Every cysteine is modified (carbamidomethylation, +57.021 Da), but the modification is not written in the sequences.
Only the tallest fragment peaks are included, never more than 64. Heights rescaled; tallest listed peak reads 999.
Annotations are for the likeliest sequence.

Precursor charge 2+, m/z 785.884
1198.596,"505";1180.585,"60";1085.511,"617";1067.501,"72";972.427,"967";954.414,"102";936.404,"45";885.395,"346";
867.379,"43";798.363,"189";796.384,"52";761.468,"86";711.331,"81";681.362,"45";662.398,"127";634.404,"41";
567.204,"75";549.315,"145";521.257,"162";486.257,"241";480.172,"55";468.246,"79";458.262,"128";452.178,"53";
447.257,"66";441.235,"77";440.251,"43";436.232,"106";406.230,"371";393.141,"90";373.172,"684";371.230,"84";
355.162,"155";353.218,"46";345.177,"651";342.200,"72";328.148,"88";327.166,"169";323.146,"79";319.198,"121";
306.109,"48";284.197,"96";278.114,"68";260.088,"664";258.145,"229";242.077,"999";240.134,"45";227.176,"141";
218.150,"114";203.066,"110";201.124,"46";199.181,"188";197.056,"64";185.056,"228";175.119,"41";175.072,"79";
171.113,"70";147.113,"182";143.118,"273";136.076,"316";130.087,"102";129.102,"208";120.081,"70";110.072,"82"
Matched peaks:
* 129.102 = y1-H2O
* 130.087 = y1-NH3
* 143.118 = internal GI-CO
* 147.113 = y1
* 171.113 = internal GI
* 175.072 = a2
* 185.056 = b2-H2O
* 199.181 = internal IL-CO
* 201.124 = y2-NH3
* 203.066 = b2
* 218.150 = y2
* 227.176 = internal IL
* 240.134 = internal SGI-H2O
* 242.077 = b3-H2O
* 258.145 = internal SGI
* 260.088 = b3
* 278.114 = internal SW[+3.9949]
* 284.197 = internal GIL
* 306.109 = internal W[+3.9949]D
* 319.198 = y3
* 345.177 = a4
* 355.162 = b4-H2O
* 371.230 = internal SGIL
* 373.172 = b4
* 393.141 = internal SW[+3.9949]D
* 406.230 = y4
* 452.178 = internal SSSW[+3.9949]
* 458.262 = a5
* 468.246 = b5-H2O
* 480.172 = internal SSW[+3.9949]D
* 486.257 = b5
* 521.257 = y5
* 711.331 = y6
* 798.363 = y7
* 867.379 = y8-H2O
* 885.395 = y8
* 954.414 = y9-H2O
* 972.427 = y9
* 1067.501 = y10-H2O
* 1085.511 = y10
* 1180.585 = y11-H2O
* 1198.596 = y11
Suggested sequence: DSGILLSSSW[+3.9949]DSTAK (prob. 90%)
PTMs: oxidation to kynurenine on W10
Elemental formula: C66H107N17O27
Theoretical neutral mass: 1569.7522 Da
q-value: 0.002
Neutral mass: 1569.753 Da
Residues the ladder does not order: D1-S2

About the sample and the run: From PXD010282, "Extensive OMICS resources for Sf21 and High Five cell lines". The study's record names Spodoptera frugiperda and Trichoplusia ni. The sample: strain: Sf21; material: cells; extract: tryptic peptides, high pH reversed-phase prefractionated; method: MaxQuant Andromeda peak list, HCD FTMS. Enzyme: trypsin. Fragment m/z values are singly charged equivalents where a charge could be assigned, and as recorded otherwise.